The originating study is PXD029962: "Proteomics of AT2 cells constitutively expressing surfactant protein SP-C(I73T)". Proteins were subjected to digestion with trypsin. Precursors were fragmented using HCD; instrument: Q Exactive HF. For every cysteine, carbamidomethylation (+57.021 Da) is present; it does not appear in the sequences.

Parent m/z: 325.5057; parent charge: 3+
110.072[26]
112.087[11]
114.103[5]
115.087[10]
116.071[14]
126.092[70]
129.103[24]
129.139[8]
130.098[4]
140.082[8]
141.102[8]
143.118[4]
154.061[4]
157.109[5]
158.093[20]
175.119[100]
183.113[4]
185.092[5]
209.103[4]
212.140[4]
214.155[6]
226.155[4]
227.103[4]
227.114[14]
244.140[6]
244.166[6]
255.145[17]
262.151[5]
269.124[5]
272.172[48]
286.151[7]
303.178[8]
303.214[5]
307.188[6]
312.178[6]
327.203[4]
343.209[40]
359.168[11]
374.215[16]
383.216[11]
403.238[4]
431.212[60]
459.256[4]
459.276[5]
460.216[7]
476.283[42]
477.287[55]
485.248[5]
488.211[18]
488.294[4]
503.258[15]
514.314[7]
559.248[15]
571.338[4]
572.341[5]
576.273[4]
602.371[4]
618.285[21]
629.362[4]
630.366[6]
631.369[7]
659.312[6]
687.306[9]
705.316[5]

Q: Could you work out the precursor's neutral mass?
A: M = (m/z − 1.00728) × 3 = 973.495 Da.

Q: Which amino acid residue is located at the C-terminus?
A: Arginine (R).

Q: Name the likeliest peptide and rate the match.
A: ISRDEAQR
Certainty: 99%

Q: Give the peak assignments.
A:
175.119 → y1
431.212 → y7++
618.285 → y5
158.093 → y1-NH3
488.211 → int. SRDE
374.215 → y3
503.258 → y4
359.168 → int. SRD
112.087 → imm R-NH3
303.178 → y2
286.151 → y2-NH3
157.109 → y1-H2O
485.248 → y4-H2O
183.113 → b2-H2O

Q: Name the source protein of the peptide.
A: Growth factor receptor-bound protein 14 (Grb14, Q9JLM9), residues 442 to 449.